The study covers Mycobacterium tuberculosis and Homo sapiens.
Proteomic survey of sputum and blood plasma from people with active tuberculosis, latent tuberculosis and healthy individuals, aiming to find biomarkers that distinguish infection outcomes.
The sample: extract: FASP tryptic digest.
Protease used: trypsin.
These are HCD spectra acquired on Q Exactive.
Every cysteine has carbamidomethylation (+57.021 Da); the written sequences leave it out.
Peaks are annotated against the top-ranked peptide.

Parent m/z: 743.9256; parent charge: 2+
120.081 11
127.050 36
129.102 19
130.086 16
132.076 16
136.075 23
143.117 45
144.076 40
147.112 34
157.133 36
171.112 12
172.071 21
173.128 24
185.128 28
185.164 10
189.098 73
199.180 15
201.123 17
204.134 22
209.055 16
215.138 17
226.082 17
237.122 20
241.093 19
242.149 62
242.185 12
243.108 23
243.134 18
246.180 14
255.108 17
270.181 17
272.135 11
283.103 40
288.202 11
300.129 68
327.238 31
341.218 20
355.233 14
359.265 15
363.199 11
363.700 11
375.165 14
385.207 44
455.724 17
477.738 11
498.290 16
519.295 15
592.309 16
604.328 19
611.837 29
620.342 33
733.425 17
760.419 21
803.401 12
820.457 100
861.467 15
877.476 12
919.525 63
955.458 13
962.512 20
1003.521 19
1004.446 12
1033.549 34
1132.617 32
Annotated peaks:
147.112 y1 +K
204.134 y2 +G
604.328 y6
760.419 y8 +GV
861.467 y9 +T
962.512 y10 +T
1033.549 y11 +A
1132.617 y12 +V
185.128 b2 +AL
242.149 b3 +G
355.233 b4 +I
129.102 y1-H2O
130.086 y1-NH3
157.133 a2
327.238 a4
270.181 internal GIV
341.218 internal GIVA
Top candidate: ALGIVATTGVGTEIGK
Confidence: high, 99%
Modifications: none | Molecular formula: C65H115N17O22 | Precursor error: -2.4 ppm | Cleavages seen: 10 of 15 | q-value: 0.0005 | Protein match: Sarcoplasmic/endoplasmic reticulum calcium ATPase 1 (ATP2A1, O14983) | Organism: Homo sapiens | Neutral mass: 1485.837 Da | Stretches of unproven order: A1-L2, G9-V10, G11-I14